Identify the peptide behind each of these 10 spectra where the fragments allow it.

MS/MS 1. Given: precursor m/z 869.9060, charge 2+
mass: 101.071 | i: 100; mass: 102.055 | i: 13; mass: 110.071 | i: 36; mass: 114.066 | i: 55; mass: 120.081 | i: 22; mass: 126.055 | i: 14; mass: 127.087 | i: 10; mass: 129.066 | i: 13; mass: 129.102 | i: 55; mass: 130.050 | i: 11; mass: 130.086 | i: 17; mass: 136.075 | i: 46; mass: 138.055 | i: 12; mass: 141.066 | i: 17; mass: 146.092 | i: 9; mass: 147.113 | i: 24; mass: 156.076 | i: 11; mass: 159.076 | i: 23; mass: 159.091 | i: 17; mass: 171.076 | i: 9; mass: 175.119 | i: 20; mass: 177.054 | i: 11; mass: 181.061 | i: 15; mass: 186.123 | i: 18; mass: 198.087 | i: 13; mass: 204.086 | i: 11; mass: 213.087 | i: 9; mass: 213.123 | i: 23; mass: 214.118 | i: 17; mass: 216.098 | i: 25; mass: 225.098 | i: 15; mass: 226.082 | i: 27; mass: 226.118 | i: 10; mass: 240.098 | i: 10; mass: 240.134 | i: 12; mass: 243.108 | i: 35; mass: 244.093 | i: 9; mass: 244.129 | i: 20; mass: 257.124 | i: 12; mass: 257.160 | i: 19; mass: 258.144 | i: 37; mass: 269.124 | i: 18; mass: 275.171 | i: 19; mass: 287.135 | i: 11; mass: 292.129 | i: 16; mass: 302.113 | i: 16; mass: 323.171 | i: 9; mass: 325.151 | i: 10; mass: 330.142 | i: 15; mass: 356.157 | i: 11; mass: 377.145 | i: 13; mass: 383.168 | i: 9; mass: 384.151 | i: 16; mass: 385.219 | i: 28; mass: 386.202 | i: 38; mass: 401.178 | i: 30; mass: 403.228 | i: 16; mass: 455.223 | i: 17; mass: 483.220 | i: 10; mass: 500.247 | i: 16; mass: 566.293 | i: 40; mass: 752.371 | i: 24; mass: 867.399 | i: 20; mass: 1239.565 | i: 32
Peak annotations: 101.071: immonium Q, 129.102: y1-H2O, 130.086: y1-NH3, 136.075: immonium Y, 141.066: b2-H2O, 147.113: y1, 159.076: b2, 159.091: immonium W, 257.160: y2-H2O, 258.144: y2-NH3, 269.124: b3-H2O, 275.171: y2, 287.135: b3, 330.142: SQN internal, 383.168: b4-H2O, 384.151: b4-NH3, 385.219: y3-H2O, 386.202: y3-NH3, 401.178: b4, 403.228: y3, 483.220: b5-NH3, 500.247: b5, 566.293: y4, 752.371: y5, 867.399: y6, 1239.565: y10
Candidates, best first: {"ASQNVGTN[Deamidated]VDWYQQK": "very likely, 90%"}

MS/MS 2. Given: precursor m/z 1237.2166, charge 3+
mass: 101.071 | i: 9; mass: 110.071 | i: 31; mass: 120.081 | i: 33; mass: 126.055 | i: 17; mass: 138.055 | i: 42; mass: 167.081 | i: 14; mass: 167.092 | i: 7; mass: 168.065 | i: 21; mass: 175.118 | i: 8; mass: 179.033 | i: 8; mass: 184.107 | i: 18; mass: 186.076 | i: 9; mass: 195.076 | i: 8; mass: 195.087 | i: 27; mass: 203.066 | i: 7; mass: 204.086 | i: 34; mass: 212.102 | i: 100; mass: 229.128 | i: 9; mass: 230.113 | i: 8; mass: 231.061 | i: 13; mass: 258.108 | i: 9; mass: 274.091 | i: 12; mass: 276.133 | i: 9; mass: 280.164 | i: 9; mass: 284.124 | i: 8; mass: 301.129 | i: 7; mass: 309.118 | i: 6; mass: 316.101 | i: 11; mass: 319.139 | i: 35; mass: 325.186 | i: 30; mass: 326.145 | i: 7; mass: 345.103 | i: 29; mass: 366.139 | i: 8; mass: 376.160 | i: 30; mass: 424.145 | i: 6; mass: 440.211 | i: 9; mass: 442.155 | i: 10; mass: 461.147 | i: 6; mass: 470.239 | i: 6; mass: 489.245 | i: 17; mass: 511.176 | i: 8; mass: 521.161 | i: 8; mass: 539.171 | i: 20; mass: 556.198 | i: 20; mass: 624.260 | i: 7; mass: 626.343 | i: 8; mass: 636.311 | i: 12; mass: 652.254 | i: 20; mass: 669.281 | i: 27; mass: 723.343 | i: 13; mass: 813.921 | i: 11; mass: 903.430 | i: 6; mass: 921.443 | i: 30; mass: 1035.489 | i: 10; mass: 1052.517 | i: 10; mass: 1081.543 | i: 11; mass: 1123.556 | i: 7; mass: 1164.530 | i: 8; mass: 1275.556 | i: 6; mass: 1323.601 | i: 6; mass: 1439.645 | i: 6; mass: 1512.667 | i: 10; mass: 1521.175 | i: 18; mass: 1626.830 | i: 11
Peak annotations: 101.071: immonium Q, 110.071: immonium H, 120.081: immonium F, 167.092: GH-CO internal, 184.107: NP-CO internal, 195.087: GH internal, 203.066: a2, 212.102: NP internal, 230.113: QE-CO internal, 231.061: b2, 258.108: QE internal, 276.133: FQ internal, 301.129: y2-H2O, 319.139: y2, 325.186: PNL internal, 326.145: NPN internal, 345.103: b3, 376.160: y3, 424.145: b4-H2O, 442.155: b4, 470.239: PPFQ internal, 489.245: y4, 539.171: b5-NH3, 556.198: b5, 626.343: PPFQR internal, 636.311: y5, 652.254: b6-NH3, 669.281: b6, 723.343: y6, 903.430: y8-H2O, 921.443: y8, 1035.489: y9, 1164.530: y10, 1275.556: y11-NH3, 1439.645: y12, 1512.667: y26-NH3++, 1521.175: y26++
Candidates, best first: {"DDNPNLPPFQRPEAEAMC[Carbamidomethyl]TSFQENPTSFLGHY": "very likely, 90%"}

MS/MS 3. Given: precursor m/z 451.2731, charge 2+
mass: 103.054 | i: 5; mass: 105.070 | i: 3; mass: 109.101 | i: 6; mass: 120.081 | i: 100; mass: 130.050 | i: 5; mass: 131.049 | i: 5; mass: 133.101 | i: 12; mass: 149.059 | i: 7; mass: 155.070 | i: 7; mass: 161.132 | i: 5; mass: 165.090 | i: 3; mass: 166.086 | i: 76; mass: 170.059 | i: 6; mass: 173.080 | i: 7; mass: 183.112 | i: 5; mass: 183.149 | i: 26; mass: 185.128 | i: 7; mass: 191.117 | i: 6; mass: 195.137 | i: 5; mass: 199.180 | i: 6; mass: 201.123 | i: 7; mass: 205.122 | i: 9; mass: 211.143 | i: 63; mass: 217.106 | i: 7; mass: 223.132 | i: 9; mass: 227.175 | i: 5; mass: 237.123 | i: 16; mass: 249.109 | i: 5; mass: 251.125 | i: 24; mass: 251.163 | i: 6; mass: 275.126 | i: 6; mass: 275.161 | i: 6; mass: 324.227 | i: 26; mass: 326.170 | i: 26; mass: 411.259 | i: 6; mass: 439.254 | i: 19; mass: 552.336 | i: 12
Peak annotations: 120.081: immonium F, 166.086: y1, 183.149: PL-CO internal, 185.128: IA internal, 199.180: LI-CO internal, 201.123: a2, 211.143: PL internal, 227.175: LI internal, 237.123: y2, 324.227: PLI internal, 326.170: b3, 411.259: a4, 439.254: b4, 552.336: b5
Candidates, best first: {"LDPLIIAF": "near certain, 98%"}

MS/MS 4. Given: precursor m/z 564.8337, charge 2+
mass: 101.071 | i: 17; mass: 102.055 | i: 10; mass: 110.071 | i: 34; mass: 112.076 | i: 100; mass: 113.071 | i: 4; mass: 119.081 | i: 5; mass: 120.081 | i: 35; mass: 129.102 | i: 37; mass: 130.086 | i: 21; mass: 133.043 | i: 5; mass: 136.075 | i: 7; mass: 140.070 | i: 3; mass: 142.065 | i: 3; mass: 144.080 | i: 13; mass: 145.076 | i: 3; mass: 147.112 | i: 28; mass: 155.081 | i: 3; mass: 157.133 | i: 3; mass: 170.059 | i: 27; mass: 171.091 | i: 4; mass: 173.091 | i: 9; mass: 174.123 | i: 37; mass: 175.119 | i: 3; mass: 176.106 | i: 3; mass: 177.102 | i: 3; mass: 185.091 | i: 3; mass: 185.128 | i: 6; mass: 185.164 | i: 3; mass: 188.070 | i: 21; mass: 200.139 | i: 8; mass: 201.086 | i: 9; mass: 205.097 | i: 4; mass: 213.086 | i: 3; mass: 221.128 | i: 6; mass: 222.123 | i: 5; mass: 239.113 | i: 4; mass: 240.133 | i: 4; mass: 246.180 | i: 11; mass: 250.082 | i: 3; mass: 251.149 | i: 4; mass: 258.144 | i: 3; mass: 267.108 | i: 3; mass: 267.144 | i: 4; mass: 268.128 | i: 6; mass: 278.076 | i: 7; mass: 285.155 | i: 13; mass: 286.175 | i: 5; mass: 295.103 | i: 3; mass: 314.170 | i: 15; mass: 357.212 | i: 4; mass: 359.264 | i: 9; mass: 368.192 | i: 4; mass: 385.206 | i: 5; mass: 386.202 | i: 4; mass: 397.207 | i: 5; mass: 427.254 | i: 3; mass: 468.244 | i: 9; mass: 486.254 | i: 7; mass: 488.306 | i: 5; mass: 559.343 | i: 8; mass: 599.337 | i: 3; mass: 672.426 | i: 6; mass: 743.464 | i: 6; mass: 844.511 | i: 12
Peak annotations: 101.071: immonium Q, 102.055: immonium E, 129.102: a1, 130.086: y1-NH3, 147.112: y1, 246.180: y2, 267.144: b2-H2O, 268.128: b2-NH3, 285.155: b2, 286.175: TAL internal, 314.170: LAE internal, 357.212: TALA internal, 359.264: y3, 368.192: b3-H2O, 385.206: ALAE internal, 386.202: b3, 427.254: LAEL internal, 488.306: y4, 559.343: y5, 672.426: y6, 743.464: y7, 844.511: y8
Candidates, best first: {"[Formyl]-KQTALAELVK": "likely, 75%", "K[Formyl]QTALAELVK": "long shot, 10%", "anything else": "long shot, 15%"}
The doubt is over which residue is modified.

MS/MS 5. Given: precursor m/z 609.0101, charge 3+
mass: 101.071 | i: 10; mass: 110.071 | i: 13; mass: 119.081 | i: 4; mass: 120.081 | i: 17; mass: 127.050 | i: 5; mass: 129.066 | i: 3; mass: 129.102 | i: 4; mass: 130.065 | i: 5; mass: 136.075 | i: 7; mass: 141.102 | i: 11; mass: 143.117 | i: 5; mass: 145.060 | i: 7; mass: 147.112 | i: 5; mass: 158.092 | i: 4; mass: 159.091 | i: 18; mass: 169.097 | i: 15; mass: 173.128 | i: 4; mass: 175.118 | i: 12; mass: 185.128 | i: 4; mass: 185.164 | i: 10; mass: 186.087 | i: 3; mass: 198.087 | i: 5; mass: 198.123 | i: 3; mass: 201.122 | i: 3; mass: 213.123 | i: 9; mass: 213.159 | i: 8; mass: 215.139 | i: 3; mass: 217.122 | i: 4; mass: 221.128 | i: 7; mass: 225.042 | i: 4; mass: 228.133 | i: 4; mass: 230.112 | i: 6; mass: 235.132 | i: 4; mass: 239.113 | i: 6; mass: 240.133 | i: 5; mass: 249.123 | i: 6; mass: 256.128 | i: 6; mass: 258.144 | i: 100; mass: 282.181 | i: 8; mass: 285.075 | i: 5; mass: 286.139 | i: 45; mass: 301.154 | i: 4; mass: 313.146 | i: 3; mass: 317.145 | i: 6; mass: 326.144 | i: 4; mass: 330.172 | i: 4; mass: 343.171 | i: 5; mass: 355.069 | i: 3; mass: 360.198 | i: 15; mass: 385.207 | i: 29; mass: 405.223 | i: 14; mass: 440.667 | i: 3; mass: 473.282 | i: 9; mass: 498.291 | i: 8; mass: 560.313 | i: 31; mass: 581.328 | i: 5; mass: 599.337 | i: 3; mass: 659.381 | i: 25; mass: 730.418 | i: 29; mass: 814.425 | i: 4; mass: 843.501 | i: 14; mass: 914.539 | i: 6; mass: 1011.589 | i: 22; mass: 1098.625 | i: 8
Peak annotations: 101.071: immonium Q, 141.102: PA-CO internal, 145.060: a1, 158.092: y1-NH3, 169.097: PA internal, 173.128: SL-CO internal, 175.118: y1, 185.128: AL internal, 185.164: IV-CO internal, 186.087: GQ internal, 201.122: SL internal, 213.159: IV internal, 215.139: LT internal, 230.112: TQ internal, 256.128: SPA internal, 258.144: a2, 282.181: PAL internal, 286.139: b2, 317.145: TQS internal, 343.171: y3-NH3, 360.198: y3, 385.207: b3, 473.282: y4, 498.291: b4, 560.313: y5, 581.328: b5-H2O, 599.337: b5, 659.381: y6, 730.418: y7, 814.425: b7, 843.501: y8, 914.539: y9, 1011.589: y10, 1098.625: y11
Candidates, best first: {"[Carbamidomethyl]-DIVLTQSPALAVSLGQR": "likely, 65%", "D[Carbamidomethyl]IVLTQSPALAVSLGQR": "long shot, 5%", "anything else": "long shot, 30%"}
The doubt is over which residue is modified.

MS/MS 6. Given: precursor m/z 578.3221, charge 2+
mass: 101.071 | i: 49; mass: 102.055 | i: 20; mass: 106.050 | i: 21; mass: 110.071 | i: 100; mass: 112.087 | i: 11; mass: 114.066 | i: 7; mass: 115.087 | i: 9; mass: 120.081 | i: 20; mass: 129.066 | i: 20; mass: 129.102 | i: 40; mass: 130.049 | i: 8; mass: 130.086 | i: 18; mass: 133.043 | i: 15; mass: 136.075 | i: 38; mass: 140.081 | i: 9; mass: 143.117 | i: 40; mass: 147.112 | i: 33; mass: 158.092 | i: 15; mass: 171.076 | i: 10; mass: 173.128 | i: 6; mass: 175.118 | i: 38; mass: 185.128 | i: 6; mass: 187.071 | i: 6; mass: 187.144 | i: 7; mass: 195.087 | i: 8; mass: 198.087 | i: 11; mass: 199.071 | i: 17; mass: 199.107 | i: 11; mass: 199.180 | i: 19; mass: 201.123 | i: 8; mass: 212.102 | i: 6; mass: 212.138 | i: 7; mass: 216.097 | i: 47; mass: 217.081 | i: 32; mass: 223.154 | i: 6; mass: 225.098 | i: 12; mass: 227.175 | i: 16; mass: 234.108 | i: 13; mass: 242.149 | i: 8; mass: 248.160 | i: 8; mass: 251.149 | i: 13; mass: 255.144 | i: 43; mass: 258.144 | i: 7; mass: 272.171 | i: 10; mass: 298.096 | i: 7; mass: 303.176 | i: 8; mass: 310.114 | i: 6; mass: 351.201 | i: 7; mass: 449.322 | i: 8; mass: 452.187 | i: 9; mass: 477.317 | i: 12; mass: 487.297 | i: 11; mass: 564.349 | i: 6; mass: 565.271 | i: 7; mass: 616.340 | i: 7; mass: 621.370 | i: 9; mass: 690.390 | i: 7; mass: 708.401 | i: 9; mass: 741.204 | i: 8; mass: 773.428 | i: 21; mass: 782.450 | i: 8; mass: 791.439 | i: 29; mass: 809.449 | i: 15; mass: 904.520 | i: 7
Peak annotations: 101.071: immonium Q, 106.050: y1, 110.071: immonium H, 199.180: a2, 216.097: y2-H2O, 217.081: y2-NH3, 227.175: b2, 234.108: y2, 449.322: a4, 477.317: b4, 564.349: b5, 621.370: b6, 690.390: b7-H2O, 708.401: b7, 791.439: b8-H2O, 809.449: b8, 904.520: b9-H2O
Candidates, best first: {"LLIHSGSTLQS": "near certain, 99%"}

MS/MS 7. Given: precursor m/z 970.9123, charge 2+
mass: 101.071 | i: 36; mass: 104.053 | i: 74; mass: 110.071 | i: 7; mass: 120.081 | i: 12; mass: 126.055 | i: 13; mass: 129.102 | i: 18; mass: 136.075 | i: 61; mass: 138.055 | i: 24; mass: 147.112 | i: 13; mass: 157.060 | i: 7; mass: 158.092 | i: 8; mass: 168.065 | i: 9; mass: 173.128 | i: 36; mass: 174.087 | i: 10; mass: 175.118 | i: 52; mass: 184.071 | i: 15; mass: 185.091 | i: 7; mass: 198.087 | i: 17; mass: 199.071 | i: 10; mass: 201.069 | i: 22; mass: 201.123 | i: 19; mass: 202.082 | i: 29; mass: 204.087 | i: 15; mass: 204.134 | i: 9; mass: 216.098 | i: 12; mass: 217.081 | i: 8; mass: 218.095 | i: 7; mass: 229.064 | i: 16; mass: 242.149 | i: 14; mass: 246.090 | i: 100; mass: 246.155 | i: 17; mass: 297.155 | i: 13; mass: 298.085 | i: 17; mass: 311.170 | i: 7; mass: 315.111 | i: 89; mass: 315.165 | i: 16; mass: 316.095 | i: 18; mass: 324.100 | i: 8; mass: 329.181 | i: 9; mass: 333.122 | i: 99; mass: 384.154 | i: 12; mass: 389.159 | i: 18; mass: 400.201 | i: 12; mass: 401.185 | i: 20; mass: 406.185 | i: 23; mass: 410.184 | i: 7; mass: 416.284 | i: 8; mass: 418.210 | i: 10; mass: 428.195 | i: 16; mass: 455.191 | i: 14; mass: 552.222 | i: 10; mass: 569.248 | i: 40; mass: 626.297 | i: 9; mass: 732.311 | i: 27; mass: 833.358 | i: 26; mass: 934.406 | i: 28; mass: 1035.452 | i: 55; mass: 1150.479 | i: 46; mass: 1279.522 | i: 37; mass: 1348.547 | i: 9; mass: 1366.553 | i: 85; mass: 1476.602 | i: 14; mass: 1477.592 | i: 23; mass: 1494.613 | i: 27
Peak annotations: 101.071: immonium Q, 104.053: immonium M, 136.075: immonium Y, 158.092: y1-NH3, 173.128: SL-CO internal, 174.087: NS-CO internal, 175.118: y1, 184.071: NS-H2O internal, 198.087: QS-H2O internal, 199.071: SE-H2O internal, 201.123: SL internal, 202.082: NS internal, 216.098: QS internal, 217.081: SE internal, 218.095: a2, 229.064: b2-NH3, 242.149: LQ internal, 246.090: b2, 246.155: y2, 297.155: NSL-H2O internal, 311.170: SLQ-H2O internal, 315.111: b3-H2O, 315.165: NSL internal, 316.095: b3-NH3, 324.100: YC[Carbamidomethyl] internal, 329.181: SLQ internal, 333.122: b3, 389.159: y3-NH3, 406.185: y3, 428.195: b4-H2O, 552.222: y4-NH3, 569.248: y4, 732.311: y5, 833.358: y6, 934.406: y7, 1035.452: y8, 1150.479: y9, 1279.522: y10, 1348.547: y11-H2O, 1366.553: y11, 1476.602: y12-H2O, 1477.592: y12-NH3, 1494.613: y12
Candidates, best first: {"MNSLQSEDTTTYYC[Carbamidomethyl]AR via the M+1 peak": "near certain, 99%"}

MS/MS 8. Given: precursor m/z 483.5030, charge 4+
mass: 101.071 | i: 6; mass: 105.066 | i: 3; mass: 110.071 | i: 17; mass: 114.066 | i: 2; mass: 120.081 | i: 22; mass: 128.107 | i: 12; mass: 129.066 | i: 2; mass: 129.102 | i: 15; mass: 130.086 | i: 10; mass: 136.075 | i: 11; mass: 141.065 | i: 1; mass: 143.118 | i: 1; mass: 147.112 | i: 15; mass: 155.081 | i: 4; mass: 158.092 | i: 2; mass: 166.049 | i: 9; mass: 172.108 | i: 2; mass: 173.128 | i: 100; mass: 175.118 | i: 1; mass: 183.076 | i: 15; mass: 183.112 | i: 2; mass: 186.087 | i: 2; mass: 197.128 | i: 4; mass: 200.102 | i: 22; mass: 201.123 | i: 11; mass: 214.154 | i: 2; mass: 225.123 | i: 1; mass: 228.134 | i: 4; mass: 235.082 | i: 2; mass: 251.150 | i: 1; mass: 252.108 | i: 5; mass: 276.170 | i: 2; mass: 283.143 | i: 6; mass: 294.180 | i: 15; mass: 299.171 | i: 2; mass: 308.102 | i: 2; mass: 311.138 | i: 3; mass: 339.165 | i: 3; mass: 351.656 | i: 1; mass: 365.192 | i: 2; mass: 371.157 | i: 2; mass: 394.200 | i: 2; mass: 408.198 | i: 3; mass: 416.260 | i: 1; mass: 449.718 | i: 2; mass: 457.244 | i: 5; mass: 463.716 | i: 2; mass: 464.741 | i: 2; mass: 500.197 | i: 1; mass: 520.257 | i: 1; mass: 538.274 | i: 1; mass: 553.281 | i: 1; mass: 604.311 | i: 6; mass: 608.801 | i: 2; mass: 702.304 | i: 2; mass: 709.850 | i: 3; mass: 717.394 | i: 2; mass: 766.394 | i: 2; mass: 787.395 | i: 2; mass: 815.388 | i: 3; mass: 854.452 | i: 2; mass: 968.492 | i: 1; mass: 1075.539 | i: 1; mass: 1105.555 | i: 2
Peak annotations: 101.071: immonium Q, 110.071: immonium H, 120.081: immonium F, 129.102: y1-H2O, 130.086: y1-NH3, 136.075: immonium Y, 147.112: y1, 158.092: NA-CO internal, 172.108: AQ-CO internal, 173.128: a2, 183.112: b2-H2O, 186.087: NA internal, 200.102: AQ internal, 201.123: b2, 228.134: LN internal, 251.150: HI internal, 252.108: HN internal, 276.170: y2-H2O, 283.143: FY-CO internal, 294.180: y2, 299.171: LNA internal, 311.138: FY internal, 365.192: NHI internal, 457.244: y3, 553.281: y8++, 604.311: y4, 608.801: y9-NH3++, 709.850: y11++, 717.394: y5, 766.394: y12++, 854.452: y6, 968.492: y7, 1105.555: y8
Candidates, best first: {"SIAQLNAQHNHIFYFK": "toss-up, 50%", "SIAQLNAQHNHLFYFK": "toss-up, 50%"}
The sequence fits with Ile and with Leu.

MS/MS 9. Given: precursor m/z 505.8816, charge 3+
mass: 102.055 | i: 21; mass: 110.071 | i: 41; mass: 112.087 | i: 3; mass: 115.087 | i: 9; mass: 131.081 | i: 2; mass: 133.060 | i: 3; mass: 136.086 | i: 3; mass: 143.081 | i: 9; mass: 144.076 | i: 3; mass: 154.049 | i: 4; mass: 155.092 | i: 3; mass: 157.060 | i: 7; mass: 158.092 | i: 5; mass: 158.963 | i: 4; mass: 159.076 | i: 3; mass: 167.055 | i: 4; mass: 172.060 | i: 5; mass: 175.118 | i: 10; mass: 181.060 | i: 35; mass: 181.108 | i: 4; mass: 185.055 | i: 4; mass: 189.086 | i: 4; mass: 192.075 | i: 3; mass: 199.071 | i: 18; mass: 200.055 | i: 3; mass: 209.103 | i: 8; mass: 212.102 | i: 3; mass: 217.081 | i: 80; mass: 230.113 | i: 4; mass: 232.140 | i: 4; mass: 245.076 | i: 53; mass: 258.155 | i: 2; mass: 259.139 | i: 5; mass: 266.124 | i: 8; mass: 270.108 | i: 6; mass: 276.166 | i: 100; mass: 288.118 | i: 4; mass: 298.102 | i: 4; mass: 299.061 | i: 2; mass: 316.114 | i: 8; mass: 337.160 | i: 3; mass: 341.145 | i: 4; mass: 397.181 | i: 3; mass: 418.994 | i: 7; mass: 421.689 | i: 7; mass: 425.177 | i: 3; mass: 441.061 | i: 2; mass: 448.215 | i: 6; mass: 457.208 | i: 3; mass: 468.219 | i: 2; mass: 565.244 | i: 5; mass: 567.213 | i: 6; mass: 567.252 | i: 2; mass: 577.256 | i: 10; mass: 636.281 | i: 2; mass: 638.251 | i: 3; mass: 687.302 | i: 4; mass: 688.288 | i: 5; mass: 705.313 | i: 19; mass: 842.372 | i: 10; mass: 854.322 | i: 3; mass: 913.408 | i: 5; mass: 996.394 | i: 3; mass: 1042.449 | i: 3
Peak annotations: 102.055: immonium E, 110.071: immonium H, 112.087: immonium R-NH3, 115.087: AA-CO internal, 131.081: AS-CO internal, 143.081: AA internal, 158.092: y1-NH3, 159.076: AS internal, 175.118: y1, 181.108: AH-CO internal, 209.103: AH internal, 212.102: AAS-H2O internal, 217.081: a2, 230.113: AAS internal, 245.076: b2, 258.155: y2-H2O, 259.139: y2-NH3, 266.124: HQ internal, 276.166: y2, 288.118: a3, 298.102: b3-H2O, 316.114: b3, 337.160: AHQ internal, 421.689: y7++, 425.177: SEAH internal, 448.215: y4, 457.208: y8++, 565.244: y10++, 577.256: y5, 636.281: y12++, 687.302: y6-H2O, 688.288: y6-NH3, 705.313: y6, 842.372: y7, 913.408: y8, 1042.449: y9
Candidates, best first: {"DEAASEAHQEGDTR": "near certain, 99%"}

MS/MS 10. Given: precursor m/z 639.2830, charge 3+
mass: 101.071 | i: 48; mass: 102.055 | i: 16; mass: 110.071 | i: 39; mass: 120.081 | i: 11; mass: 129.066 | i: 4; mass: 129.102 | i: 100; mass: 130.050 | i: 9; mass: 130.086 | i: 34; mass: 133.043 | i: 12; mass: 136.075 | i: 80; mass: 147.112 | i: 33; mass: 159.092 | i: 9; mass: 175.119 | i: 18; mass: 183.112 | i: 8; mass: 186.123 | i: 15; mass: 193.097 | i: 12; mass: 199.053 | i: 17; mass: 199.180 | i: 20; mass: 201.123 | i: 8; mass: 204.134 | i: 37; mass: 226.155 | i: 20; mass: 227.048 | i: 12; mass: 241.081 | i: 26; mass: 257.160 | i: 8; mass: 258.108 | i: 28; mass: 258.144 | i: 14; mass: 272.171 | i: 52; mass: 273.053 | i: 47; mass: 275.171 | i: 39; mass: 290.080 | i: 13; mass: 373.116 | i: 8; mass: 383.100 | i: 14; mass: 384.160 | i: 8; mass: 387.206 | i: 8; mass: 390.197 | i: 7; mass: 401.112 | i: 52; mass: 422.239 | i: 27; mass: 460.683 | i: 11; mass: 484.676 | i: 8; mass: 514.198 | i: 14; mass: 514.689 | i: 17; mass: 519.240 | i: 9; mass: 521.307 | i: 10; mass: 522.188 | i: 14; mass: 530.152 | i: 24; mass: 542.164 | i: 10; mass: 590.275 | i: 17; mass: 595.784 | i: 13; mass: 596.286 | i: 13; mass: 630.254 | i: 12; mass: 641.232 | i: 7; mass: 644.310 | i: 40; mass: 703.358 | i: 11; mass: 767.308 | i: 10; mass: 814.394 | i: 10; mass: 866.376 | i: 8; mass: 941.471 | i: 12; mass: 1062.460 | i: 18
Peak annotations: 101.071: immonium Q, 102.055: immonium E, 110.071: immonium H, 120.081: immonium F, 129.102: y1-H2O, 130.086: y1-NH3, 133.043: immonium C(cam), 147.112: y1, 186.123: y2-H2O, 204.134: y2, 257.160: y3-H2O, 258.144: y3-NH3, 273.053: b2, 275.171: y3, 373.116: a3, 383.100: b3-H2O, 401.112: b3, 422.239: y4, 521.307: y5, 530.152: b4, 542.164: DC[Carbamidomethyl]EH internal, 595.784: y10++, 596.286: y10++ M+1, 630.254: PKDC[Carbamidomethyl]E internal, 644.310: y11++, 767.308: PKDC[Carbamidomethyl]EH internal, 1062.460: y9
Candidates, best first: {"C[Pyro-carbamidomethyl]EQEVPKDC[Carbamidomethyl]EHVFAGK": "likely, 75%", "anything else": "long shot, 25%"}

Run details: Sample origin: Rattus norvegicus. Protease used: trypsin.